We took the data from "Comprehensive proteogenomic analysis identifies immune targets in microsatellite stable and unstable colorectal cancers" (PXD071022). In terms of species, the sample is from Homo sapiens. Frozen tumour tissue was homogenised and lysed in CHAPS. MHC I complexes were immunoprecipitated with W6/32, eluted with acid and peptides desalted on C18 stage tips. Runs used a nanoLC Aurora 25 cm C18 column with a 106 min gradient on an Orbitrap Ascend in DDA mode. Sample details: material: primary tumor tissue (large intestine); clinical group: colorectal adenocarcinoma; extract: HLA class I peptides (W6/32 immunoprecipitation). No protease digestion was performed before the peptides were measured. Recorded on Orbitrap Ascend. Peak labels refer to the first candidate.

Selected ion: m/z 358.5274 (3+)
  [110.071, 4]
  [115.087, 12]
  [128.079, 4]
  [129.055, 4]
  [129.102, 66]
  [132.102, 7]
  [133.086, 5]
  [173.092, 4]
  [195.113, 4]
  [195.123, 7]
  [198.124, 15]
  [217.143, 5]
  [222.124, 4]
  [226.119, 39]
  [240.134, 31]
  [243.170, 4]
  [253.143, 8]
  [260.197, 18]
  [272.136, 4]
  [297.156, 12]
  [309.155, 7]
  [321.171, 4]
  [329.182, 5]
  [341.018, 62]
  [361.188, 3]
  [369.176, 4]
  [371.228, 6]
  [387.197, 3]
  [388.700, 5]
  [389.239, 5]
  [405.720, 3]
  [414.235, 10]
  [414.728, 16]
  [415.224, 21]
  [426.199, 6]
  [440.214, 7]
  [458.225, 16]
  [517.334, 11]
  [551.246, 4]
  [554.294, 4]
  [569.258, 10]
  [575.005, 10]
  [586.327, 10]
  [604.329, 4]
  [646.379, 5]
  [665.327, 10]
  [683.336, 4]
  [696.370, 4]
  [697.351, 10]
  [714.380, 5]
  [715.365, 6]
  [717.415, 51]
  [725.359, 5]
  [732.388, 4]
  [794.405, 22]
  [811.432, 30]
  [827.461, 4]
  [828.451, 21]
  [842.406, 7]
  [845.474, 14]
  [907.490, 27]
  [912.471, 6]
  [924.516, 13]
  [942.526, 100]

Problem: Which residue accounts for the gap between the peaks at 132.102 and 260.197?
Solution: Observed 128.095, residue mass 128.095, matched to lysine (K).

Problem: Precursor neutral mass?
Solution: 1072.560 Da, i.e. (m/z − 1.00728) × 3.

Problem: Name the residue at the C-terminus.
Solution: L/I = leucine or isoleucine.

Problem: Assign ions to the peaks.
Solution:
  132.102 y1
  260.197 y2
  389.239 y3
  195.123 y3^2
  517.334 y4
  646.379 y5
  717.415 y6
  845.474 y7
  942.526 y8
  243.170 y2-NH3
  371.228 y3-H2O
  827.461 y7-H2O
  828.451 y7-NH3
  414.235 y7-H2O^2
  414.728 y7-NH3^2
  924.516 y8-H2O
  297.156 int PQA
  329.182 int AEK
  426.199 int PQAE
  458.225 int AEKE
  554.294 int PQAEK
  683.336 int PQAEKE

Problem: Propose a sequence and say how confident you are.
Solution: MPQAEKEKL - 99%

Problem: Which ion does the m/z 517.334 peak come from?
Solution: For m/z 517.334, the assignment is y4: the last 4 residues (KEKL), charge 1+.

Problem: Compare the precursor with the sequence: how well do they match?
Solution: Expected m/z 358.5268; deviation +1.6 ppm.

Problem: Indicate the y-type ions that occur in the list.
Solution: y1, y2, y3, y4, y5, y6, y7 and y8.

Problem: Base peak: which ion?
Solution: The signal at m/z 942.526 corresponds to y8, namely the last 8 residues (PQAEKEKL), charge 1+.